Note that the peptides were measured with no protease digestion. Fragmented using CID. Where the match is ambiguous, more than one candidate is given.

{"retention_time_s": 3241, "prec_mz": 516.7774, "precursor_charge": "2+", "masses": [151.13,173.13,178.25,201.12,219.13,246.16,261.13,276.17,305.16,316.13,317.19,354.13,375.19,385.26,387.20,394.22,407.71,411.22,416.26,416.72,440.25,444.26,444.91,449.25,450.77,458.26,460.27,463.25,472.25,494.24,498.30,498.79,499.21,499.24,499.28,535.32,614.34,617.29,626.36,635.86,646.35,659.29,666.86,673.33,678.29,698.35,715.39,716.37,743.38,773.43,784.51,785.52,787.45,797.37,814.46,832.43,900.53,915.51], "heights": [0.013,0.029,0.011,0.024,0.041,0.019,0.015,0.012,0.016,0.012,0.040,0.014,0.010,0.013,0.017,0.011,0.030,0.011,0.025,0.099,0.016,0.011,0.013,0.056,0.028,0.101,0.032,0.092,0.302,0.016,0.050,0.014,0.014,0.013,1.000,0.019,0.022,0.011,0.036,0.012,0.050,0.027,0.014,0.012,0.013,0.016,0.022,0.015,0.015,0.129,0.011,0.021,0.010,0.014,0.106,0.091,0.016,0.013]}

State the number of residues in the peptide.
9 residues long.

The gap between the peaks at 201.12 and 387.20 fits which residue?
The distance between the peaks is 186.08, which fits the residue mass of tryptophan (W), 186.08.

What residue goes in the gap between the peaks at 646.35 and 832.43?
The two peaks differ by 186.08; this matches tryptophan (W), residue mass 186.08.

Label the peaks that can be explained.
y(2) 246.16, y(3) 317.19, y(4) 416.26, y(6) 646.35, y(7) 832.43, y(7)^2 416.72, b(2) 201.12, b(3) 387.20, b(5) 617.29, b(8)^2 472.25, y(7)-18^2 407.71, b(6)-18 698.35, b(8)-18^2 463.25, a(2) 173.13

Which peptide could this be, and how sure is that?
{"SLWETVARA": "almost certain"}
Probable co-eluting peptide: RLLDGAFKL/2 at m/z 516.81, with b(4) 498.30, y(5) 535.32, b(6) 626.36, b(7) 773.43